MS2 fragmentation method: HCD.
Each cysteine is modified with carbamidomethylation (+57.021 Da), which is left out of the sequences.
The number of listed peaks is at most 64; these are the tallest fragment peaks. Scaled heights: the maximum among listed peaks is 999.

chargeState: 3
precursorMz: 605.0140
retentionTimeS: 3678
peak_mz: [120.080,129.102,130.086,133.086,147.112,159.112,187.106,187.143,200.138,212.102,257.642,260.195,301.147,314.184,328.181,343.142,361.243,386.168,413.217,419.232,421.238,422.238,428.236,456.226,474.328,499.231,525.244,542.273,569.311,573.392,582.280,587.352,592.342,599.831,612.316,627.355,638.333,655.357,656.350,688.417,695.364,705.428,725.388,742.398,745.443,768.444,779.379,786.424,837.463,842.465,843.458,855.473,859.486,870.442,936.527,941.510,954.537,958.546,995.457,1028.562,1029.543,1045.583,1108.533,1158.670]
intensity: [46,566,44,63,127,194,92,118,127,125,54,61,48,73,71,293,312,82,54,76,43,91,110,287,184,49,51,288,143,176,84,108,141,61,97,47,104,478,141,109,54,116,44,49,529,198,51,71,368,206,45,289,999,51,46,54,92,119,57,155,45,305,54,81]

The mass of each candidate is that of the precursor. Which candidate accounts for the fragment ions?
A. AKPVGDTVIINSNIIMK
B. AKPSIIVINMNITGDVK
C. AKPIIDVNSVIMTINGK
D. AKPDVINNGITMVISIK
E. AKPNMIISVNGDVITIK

Answer E: AKPNMIISVNGDVITIK.

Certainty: 0.99
Explained peaks: 147.112 is y1 | 260.195 is y2 | 361.243 is y3 | 474.328 is y4 | 573.392 is y5 | 688.417 is y6 | 745.443 is y7 | 859.486 is y8 | 958.546 is y9 | 1045.583 is y10 | 1158.670 is y11 | 200.138 is b2 | 542.273 is b5 | 655.357 is b6 | 328.181 is b6²⁺ | 768.444 is b7 | 855.473 is b8 | 428.236 is b8²⁺ | 954.537 is b9 | 129.102 is y1-H2O | 130.086 is y1-NH3 | 842.465 is y8-NH3 | 421.238 is y8-H2O²⁺ | 1028.562 is y10-NH3 | 525.244 is b5-NH3 | 638.333 is b6-NH3 | 837.463 is b8-H2O | 419.232 is b8-H2O²⁺ | 936.527 is b9-H2O | 159.112 is internal-SV-CO | 187.106 is internal-SV | 212.102 is internal-PN | 301.147 is internal-SVN | 343.142 is internal-PNM | 386.168 is internal-VNGD | 456.226 is internal-PNMI | 569.311 is internal-PNMII